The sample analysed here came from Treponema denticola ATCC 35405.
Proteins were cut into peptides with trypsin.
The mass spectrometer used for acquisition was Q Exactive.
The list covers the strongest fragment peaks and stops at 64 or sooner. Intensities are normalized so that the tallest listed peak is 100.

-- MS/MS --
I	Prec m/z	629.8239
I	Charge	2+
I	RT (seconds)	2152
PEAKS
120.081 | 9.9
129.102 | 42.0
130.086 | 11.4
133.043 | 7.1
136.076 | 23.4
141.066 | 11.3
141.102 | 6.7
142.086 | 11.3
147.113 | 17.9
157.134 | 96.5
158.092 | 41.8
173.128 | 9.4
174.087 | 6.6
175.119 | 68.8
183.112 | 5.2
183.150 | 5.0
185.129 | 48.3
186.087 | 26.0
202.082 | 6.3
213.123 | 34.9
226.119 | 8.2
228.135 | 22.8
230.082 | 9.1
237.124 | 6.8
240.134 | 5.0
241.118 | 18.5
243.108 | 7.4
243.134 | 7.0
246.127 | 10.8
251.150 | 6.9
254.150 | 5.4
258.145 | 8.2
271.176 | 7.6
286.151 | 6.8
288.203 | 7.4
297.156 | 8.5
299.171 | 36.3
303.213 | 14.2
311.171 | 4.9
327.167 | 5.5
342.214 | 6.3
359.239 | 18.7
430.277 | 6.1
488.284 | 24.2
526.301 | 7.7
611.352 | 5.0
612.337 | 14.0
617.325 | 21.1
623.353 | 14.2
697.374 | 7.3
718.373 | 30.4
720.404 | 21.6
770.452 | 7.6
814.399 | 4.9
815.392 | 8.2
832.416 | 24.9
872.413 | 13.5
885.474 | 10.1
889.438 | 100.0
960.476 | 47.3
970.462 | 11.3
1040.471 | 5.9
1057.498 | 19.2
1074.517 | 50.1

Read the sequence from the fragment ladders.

Precursor m/z 629.8239, charge 2+, neutral mass 1257.633 Da.

Beginning at water plus a proton (19.018), read the y ions from the C-terminus:
y1 175.119: +156.101 = R
y2 288.203: +113.084 = L/I
y3 359.239: +71.036 = A
y4 488.284: +129.045 = E
y5 617.325: +129.041 = E
y6 718.373: +101.048 = T
y7 832.416: +114.043 = N
y8 889.438: +57.022 = G
y9 960.476: +71.038 = A
y10 1074.517: +114.041 = N
From the final y ion to the whole peptide (MH+): 184.12 = a gap (could be A + L/I, in either order)

b series read N-terminus first; origin at a proton (1.007):
b2 185.129: +184.122 = a gap (could be A + L/I, in either order)
b3 299.171: +114.042 = N

These singly charged ions give only part of the sequence: {184.122}NAGNTEEALR. Mass does not tell L from I, so L stands for either.

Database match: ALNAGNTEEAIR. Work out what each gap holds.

AL accounts for the 184.122 gap (calc. 184.121).
Peptide mass: 1257.631 Da (calculated).

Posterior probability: 99%
Assigned peaks:
ion	m/z
y1	175.119
y2	288.203
y3	359.239
y4	488.284
y5	617.325
y6	718.373
y7	832.416
y8	889.438
y9	960.476
y10	1074.517
b2	185.129
b3	299.171
y1-NH3	158.092
y3-NH3	342.214
y7-H2O	814.399
y7-NH3	815.392
y8-NH3	872.413
y10-NH3	1057.498
a2	157.134
a3	271.176
internal-NA	186.087
internal-LN	228.135
internal-NAG	243.108